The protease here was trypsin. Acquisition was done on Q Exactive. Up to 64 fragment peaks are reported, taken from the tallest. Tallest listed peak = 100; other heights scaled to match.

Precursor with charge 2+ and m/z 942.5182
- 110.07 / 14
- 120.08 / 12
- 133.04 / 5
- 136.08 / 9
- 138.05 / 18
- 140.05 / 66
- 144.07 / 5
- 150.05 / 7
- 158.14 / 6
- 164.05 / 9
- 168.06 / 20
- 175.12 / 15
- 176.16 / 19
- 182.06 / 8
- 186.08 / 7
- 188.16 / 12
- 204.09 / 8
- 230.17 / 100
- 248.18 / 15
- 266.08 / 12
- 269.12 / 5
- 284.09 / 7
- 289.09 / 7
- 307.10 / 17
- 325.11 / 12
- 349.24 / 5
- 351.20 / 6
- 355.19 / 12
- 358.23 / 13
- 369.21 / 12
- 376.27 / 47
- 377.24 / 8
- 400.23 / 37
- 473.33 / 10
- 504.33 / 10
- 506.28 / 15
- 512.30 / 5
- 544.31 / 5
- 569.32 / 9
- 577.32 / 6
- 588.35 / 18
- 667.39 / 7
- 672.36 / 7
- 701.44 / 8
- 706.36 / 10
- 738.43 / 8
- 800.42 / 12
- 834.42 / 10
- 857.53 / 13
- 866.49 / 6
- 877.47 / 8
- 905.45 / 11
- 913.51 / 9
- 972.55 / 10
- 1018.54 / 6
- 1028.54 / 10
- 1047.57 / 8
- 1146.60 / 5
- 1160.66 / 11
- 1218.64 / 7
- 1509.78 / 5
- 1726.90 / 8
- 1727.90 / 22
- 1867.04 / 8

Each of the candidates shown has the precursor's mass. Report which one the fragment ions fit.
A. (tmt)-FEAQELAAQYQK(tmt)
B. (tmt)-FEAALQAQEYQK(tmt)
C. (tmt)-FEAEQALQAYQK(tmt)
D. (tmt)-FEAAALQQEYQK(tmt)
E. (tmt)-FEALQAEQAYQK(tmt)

C fits best. The counts of b and y ions that match are 9 for A, 6 for B, 13 for C, 6 for D and 10 for E.

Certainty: confident
Annotated peaks:
* 120.08 = imm F
* 136.08 = imm Y
* 230.17 = tag ion
* 349.24 = a1
* 376.27 = y1
* 377.24 = b1
* 504.33 = y2
* 506.28 = b2
* 577.32 = b3
* 667.39 = y3
* 706.36 = b4
* 738.43 = y4
* 834.42 = b5
* 866.49 = y5
* 905.45 = b6
* 1018.54 = b7
* 1146.60 = b8